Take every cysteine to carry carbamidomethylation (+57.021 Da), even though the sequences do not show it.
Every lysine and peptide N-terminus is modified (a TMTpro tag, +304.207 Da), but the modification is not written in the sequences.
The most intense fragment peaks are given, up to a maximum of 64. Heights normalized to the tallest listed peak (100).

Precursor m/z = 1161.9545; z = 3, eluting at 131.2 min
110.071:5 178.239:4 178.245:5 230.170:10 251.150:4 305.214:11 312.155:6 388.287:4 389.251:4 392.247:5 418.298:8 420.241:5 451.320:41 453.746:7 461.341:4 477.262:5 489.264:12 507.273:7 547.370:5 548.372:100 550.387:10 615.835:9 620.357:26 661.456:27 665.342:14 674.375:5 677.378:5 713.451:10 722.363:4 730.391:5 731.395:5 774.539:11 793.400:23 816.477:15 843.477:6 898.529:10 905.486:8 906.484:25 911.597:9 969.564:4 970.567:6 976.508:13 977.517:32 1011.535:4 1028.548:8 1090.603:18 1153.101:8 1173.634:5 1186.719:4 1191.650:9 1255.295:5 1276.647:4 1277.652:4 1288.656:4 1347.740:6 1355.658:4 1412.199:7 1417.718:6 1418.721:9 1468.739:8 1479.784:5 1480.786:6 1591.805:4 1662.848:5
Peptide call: SGTDGAIALTGVDEAYTLEEFQHLLPK (confidence 99%)
PTMs: only the fixed ones; Molecular formula: C144[13C]14H249N33[15N]4O50; Theoretical neutral mass: 3482.8430 Da; Mass error: -0.4 ppm; Intensity explained: 58%; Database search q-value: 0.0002; Protein: Xaa-Pro aminopeptidase 3 (XPNPEP3, Q9NQH7); Order not shown by the fragments: G2-D4, G11-V12, Y16-E20, F21-Q22
Ion assignments: 451.320: y1+; 548.372: y2+; 661.456: y3+; 774.539: y4+; 911.597: y5+; 1186.719: y7+; 1011.535: y14++; 392.247: b1+; 665.342: b4+; 722.363: b5+; 793.400: b6+; 906.484: b7+; 977.517: b8+; 1090.603: b9+; 1191.650: b10+; 1347.740: b12+; 1591.805: b14+; 1662.848: b15+; 1355.658: b23++; 1412.199: b24++; 1468.739: b25++; 1173.634: b10-H2O+; 251.150: internal HL; 110.071: H immonium; 305.214: whole tag

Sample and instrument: Biological source: Homo sapiens. Sample details: strain: GSC456; material: glioblastoma stem cells; health: glioblastoma; fraction: 04. Proteins were subjected to digestion with trypsin. Measured on Orbitrap Fusion Lumos (HCD).